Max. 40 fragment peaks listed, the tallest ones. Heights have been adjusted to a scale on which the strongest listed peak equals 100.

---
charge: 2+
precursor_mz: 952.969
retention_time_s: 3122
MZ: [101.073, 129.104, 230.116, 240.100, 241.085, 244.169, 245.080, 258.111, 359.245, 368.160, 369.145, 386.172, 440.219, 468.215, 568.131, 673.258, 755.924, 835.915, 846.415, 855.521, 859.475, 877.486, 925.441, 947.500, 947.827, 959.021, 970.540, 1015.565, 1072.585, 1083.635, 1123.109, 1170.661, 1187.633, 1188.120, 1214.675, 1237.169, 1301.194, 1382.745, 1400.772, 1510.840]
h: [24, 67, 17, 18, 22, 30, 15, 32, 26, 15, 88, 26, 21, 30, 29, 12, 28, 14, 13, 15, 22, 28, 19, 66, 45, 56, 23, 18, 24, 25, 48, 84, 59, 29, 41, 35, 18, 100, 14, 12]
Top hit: EDMESVMLDIQNGAKPK (prob. 90%)
Formula: C79H133N21O29S2; Residues the ladder does not order: E1-D2, M3-E4, S5-V6, I10-K15, P16-K17
Identified fragments: 1382.745 [y13-H2O+], 129.104 [y1-H2O+], 1214.675 [y11+], 244.169 [y2+], 1083.635 [y10+], 101.073 [imm(Q)], 970.540 [y9+], 855.521 [y8+], 245.080 [b2+], 1400.772 [y13+], 673.258 [b6-H2O+]

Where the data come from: Recorded for this sample: material: bacterial cells; medium: meat simulation medium; time: exponential growth phase. Digestion of the proteins employed trypsin. Note that the data were acquired on Q Exactive HF-X with HCD fragmentation.